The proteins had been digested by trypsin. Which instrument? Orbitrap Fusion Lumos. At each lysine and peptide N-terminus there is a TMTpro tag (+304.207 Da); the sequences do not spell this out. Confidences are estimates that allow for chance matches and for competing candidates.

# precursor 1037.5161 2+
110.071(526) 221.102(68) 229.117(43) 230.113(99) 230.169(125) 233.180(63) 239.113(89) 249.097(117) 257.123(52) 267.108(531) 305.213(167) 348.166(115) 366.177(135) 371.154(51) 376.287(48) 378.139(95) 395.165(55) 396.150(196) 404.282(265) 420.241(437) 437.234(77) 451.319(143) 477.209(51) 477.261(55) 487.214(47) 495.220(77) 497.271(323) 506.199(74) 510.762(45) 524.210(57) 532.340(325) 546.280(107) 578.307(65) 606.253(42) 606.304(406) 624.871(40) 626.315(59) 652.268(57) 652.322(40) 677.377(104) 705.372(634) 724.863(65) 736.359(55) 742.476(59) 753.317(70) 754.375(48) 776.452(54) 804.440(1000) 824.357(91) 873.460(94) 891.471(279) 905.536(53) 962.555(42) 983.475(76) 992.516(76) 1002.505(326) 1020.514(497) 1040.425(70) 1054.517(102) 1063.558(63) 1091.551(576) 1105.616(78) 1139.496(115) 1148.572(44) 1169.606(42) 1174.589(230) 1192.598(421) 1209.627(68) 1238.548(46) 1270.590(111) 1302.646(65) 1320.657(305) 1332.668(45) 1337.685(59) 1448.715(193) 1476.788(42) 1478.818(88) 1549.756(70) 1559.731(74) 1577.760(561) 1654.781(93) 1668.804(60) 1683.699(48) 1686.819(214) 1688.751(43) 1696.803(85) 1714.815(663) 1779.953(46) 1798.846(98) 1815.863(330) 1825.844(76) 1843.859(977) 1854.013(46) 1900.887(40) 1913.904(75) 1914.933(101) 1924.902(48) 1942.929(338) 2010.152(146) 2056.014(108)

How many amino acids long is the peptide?
Residue count: 16.

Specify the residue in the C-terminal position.
L/I (leucine or isoleucine).

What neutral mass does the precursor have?
A neutral mass of 2073.018 Da follows from (m/z − 1.00728) × 2.

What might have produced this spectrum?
{"DGEVVSEATQQQ(deam)HEVL": 0.99}

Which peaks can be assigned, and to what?
110.071 (imm(H)), 229.117 (int(EV)), 230.113 (int(TQ)), 239.113 (int(Q(deam)H-28)), 257.123 (int(QQ)), 267.108 (int(Q(deam)H)), 305.213 (whole tag), 348.166 (int(HEV-18)), 366.177 (int(HEV)), 378.139 (int(Q(deam)HE-18)), 395.165 (int(QQ(deam)H)), 396.150 (int(Q(deam)HE)), 420.241 (b1), 477.261 (b2), 487.214 (int(TQQQ(deam))), 495.220 (int(Q(deam)HEV)), 497.271 (y4), 524.210 (int(QQ(deam)HE)), 578.307 (a3), 606.304 (b3), 626.315 (y5), 677.377 (a4), 705.372 (b4), 736.359 (y6-18), 754.375 (y6), 804.440 (b5), 873.460 (b6-18), 891.471 (b6), 983.475 (y8), 992.516 (a7), 1002.505 (b7-18), 1020.514 (b7), 1054.517 (y9), 1063.558 (a8), 1091.551 (b8), 1174.589 (b9-18), 1192.598 (b9), 1270.590 (y11), 1302.646 (b10-18), 1320.657 (b10), 1448.715 (b11), 1549.756 (a12), 1577.760 (b12), 1654.781 (y15), 1686.819 (a13), 1696.803 (b13-18), 1714.815 (b13), 1815.863 (a14), 1825.844 (b14-18), 1843.859 (b14), 1914.933 (a15), 1924.902 (b15-18), 1942.929 (b15)